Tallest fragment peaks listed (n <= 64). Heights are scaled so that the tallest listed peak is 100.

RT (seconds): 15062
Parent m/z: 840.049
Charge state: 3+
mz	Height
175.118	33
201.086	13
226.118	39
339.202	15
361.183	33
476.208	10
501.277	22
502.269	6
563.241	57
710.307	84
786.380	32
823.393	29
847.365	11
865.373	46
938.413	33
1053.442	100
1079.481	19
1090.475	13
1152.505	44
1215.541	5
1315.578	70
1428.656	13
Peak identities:
m/z 175.118: y1+ +R
m/z 361.183: y3+ +AD
m/z 476.208: y4+ +D
m/z 563.241: y5+ +S
m/z 710.307: y6+ +F
m/z 823.393: y7+ +L
m/z 938.413: y8+ +D
m/z 1053.442: y9+ +D
m/z 1152.505: y10+ +V
m/z 1315.578: y11+ +Y
m/z 1428.656: y12+ +I
m/z 865.373: b7+
m/z 1090.475: b9+ +PQ
m/z 847.365: b7-H2O+
m/z 201.086: internal AE
m/z 226.118: internal PQ
m/z 339.202: internal PQI
Top candidate: EMAELQYPQIYVDDLFSDADR
Match confidence: confident
Could also be: none found
Mods: none
Formula: C111H164N26O39S
Matched intensity: 88%
Bonds covered: 12 of 20
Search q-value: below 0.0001
Protein match: enoyl-CoA hydratase (PP_2217, Q88KS2)
Measured neutral mass: 2517.125 Da

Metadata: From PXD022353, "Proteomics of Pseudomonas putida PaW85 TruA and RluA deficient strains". The sample analysed here came from Pseudomonas putida KT2440. Experimental condition: strain: PaW85 (KT2440 isogenic); material: whole cells; genotype: wild type; medium: M9 glucose + casamino acids; time: mid-log phase. enzyme=trypsin. Recorded on LTQ Orbitrap XL.